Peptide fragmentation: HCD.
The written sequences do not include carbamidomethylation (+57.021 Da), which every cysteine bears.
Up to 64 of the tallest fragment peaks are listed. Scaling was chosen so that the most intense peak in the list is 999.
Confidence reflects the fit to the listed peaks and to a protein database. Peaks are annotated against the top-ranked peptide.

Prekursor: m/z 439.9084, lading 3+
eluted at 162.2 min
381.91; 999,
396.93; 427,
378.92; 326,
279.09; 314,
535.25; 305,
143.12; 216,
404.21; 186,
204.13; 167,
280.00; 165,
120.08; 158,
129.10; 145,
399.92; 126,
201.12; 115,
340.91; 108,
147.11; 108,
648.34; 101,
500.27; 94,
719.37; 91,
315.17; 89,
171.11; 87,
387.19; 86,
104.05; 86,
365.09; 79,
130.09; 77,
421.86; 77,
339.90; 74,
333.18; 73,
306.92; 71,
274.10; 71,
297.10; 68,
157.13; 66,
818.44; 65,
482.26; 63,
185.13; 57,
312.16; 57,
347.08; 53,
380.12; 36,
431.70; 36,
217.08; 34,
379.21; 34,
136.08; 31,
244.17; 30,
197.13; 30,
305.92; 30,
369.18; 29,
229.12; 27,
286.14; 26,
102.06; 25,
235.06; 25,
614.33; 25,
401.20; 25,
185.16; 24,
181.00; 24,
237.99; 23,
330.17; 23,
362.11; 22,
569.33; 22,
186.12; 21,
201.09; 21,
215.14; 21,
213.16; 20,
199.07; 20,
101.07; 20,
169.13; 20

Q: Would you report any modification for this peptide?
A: The answer is no.

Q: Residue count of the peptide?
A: Peptide length = 13 residues.

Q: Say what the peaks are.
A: imm. E at 102.06 | imm. M at 104.05 | y1-H2O at 129.10 | y1-NH3 at 130.09 | a2 at 143.12 | y1 at 147.11 | b2 at 171.11 | y2-H2O at 186.12 | y2 at 204.13 | b3 at 286.14 | int(DTI-H2O) at 312.16 | y3-H2O at 315.17 | int(DTI) at 330.17 | y3 at 333.18 | b4-H2O at 369.18 | b4 at 387.19 | y4 at 404.21 | b5-H2O at 482.26 | b5 at 500.27 | y5 at 535.25 | y6 at 648.34 | y7 at 719.37 | y8 at 818.44

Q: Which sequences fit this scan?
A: AVDTIVAIMAEGK (confident)